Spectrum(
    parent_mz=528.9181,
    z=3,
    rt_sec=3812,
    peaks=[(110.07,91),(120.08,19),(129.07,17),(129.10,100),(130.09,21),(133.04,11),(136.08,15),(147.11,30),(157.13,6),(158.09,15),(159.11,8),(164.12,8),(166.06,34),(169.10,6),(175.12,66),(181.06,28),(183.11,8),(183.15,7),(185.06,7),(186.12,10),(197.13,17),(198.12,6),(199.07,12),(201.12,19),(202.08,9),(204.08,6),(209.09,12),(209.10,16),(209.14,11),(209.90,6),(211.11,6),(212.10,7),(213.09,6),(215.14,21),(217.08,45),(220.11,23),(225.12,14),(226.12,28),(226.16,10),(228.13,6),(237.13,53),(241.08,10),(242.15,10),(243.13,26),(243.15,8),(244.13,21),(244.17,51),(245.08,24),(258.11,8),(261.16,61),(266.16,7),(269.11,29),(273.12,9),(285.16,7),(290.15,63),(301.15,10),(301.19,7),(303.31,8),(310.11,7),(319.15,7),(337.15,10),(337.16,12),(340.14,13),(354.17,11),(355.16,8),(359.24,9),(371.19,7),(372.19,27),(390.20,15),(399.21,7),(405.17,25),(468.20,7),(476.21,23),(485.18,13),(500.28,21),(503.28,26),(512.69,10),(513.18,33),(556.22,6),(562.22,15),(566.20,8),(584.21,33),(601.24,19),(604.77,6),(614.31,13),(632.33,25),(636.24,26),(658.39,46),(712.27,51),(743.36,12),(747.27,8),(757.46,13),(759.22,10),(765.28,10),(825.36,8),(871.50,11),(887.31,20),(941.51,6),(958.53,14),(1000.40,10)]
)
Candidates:
* DEMHAQLQELENK, almost certain, 99%
Chemical formula: C65H105N19O25S | Precursor error: +4.7 ppm | Bond coverage: 10 of 12 | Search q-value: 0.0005 | Observed mass: 1583.732 Da | Order not fixed by the main ion series: D1-E2, M3-H4
Annotation: 110.07 is Imm-H, 129.10 is y1-H2O, 130.09 is y1-NH3, 147.11 is y1, 217.08 is a2, 243.15 is y2-H2O, 244.13 is y2-NH3, 245.08 is b2, 261.16 is y2, 337.16 is int(HAQ), 340.14 is int(MHA), 371.19 is int(LQE), 372.19 is y3-H2O, 390.20 is y3, 468.20 is b8-H2O^2, 485.18 is a4, 503.28 is y4, 513.18 is b4, 556.22 is a5, 566.20 is b5-H2O, 584.21 is b5, 614.31 is y5-H2O, 632.33 is y5, 712.27 is b6, 743.36 is y6-NH3, 825.36 is b7
Likely co-fragmented peptide: VSNVEGILAR, charge 2, m/z 529.31; its peaks: 175.12 is y1, 301.15 is b3, 359.24 is y3, 658.39 is y6, 757.46 is y7, 871.50 is y8, 958.53 is y9

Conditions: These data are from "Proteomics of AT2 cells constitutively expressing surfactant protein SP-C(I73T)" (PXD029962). The sample derives from Mus musculus. The sample: strain: C57BL/6J; material: isolated lung alveolar type 2 cells; genotype: wild type (WT/CreERT). Enzyme used for proteolysis: trypsin. The measurements used Q Exactive HF as the mass spectrometer and HCD for fragmentation.